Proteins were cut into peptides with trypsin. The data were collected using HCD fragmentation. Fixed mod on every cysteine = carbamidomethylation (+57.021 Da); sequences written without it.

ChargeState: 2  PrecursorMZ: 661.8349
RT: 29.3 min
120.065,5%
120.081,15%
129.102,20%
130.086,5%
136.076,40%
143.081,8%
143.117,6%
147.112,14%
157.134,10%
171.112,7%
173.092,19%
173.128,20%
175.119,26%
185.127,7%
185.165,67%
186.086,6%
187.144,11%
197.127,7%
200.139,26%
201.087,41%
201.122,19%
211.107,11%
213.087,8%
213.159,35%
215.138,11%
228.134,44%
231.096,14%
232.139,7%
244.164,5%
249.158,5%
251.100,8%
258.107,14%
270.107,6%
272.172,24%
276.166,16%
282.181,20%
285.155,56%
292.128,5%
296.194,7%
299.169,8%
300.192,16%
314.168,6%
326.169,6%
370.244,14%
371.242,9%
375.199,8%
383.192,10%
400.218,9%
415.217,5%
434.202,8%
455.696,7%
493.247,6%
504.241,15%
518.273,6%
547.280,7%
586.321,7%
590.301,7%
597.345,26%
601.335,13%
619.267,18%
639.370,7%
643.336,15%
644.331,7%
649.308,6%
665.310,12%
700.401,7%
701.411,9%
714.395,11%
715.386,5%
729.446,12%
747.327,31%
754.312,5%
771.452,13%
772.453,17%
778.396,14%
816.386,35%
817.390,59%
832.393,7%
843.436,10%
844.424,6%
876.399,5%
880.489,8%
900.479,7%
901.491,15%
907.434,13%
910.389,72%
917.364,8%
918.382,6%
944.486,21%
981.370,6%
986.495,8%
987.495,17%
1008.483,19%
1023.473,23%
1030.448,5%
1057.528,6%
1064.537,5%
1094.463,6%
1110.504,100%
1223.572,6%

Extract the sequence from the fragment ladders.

Precursor m/z = 661.8349, charge = 2+, neutral mass = 1321.655 Da.

The y series goes from the C-terminus, and its starting value is water plus a proton (19.018):
y1 175.119: +156.101 = R
y3 375.199: +200.080 = possibly A + E
y4 504.241: +129.042 = E
y5 619.267: +115.026 = D
y6 747.327: +128.060 = Q
y7 910.389: +163.062 = Y
y8 1023.473: +113.084 = L/I
y9 1110.504: +87.031 = S
Subtracting the last y ion from MH+: 212.16 = possibly L/I + V

b series from the N-terminal end, starting value H+ (1.007):
b2 213.159: +212.152 = possibly L/I + V
b3 300.192: +87.033 = S

These singly charged ions give only part of the sequence: (212.152 Da)SLYQDE(200.080 Da)R. Mass does not tell L from I, so L stands for either.

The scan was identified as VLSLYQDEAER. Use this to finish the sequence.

212.152: VL, 212.152 by calculation
200.080: AE, 200.080 by calculation
Total: 1321.651 Da calculated, 1321.655 Da from the precursor.

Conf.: firm, 99%
Peak annotations: 1110.504 [y9] | 910.389 [y7] | 185.165 [a2] | 136.076 [Imm-Y] | 213.159 [b2] | 747.327 [y6] | 175.119 [y1] | 1023.473 [y8] | 282.181 [b3-H2O] | 619.267 [y5] | 300.192 [b3] | 504.241 [y4] | 375.199 [y3] | 455.696 [y7²⁺]